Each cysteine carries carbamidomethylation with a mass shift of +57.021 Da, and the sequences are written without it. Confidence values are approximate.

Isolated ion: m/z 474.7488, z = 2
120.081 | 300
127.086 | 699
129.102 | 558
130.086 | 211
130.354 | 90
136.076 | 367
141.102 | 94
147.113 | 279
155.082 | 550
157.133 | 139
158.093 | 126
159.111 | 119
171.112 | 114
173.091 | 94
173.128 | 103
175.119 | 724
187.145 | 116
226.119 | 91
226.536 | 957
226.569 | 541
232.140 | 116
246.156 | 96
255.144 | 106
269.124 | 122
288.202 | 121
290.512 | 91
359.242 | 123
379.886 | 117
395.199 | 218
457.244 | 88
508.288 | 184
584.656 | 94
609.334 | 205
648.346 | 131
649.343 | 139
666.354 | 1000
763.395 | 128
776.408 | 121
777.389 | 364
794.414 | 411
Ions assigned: 175.119 [y1 +R], 232.140 [y2 +G], 395.199 [y3 +Y], 508.288 [y4 +L], 609.334 [y5 +T], 666.354 [y6 +G], 794.414 [y7 +Q], 155.082 [b2 +GP], 158.093 [y1-NH3], 648.346 [y6-H2O], 776.408 [y7-H2O], 777.389 [y7-NH3], 127.086 [a2], 255.144 [a3], 226.119 [PQ internal], 136.076 [Imm-Y]
Best match: GPQGTLYGR
ID confidence: confident
Molecular formula: C41H65N13O13
Calculated monoisotopic mass: 947.4825 Da
Precursor mass error: +0.6 ppm
Share of listed intensity explained: 53%
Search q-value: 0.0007
Observed mass: 947.483 Da
Order not shown by the fragments: G1-P2

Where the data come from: Sample details: material: tomb wall material. Digestion was done with trypsin. Precursors were fragmented using HCD; instrument: Orbitrap Exploris 480.